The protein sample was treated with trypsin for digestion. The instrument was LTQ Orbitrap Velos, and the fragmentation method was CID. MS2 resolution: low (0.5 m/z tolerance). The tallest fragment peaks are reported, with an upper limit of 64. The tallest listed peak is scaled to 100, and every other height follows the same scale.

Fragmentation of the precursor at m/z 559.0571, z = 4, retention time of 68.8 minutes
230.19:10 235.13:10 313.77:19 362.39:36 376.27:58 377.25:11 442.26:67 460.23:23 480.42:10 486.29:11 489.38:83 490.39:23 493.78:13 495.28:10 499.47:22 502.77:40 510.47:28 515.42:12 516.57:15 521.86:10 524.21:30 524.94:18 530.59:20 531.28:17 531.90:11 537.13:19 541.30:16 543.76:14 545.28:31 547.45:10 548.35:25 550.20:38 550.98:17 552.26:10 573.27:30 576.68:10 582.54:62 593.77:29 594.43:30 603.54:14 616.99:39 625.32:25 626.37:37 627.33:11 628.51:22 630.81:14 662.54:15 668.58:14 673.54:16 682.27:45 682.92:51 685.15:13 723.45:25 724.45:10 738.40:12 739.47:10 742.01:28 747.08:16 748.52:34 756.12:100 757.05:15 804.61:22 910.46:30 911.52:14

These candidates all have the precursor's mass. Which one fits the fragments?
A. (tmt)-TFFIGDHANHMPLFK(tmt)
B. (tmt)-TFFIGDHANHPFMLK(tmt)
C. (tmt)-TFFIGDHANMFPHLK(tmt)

Option C: (tmt)-TFFIGDHANMFPHLK(tmt). b and y ion matches: 15 for A, 17 for B and 22 for C.

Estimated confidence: 99%
Fragment matches: 362.39: y4++, 376.27: y1+, 377.25: y1+ M+1, 442.26: y9+++, 460.23: b2-H2O+, 489.38: y2+, 490.39: y2+ M+1, 515.42: b7-H2O++, 524.21: b7++, 582.54: b13+++, 593.77: y8++, 616.99: b9++, 625.32: b3+, 626.37: y3+, 627.33: y3+ M+1, 662.54: y9++, 682.27: b10++, 723.45: y4+, 724.45: y4+ M+1, 738.40: b4+, 748.52: y11++, 756.12: b11++, 804.61: b12++, 910.46: b6+, 911.52: b6+ M+1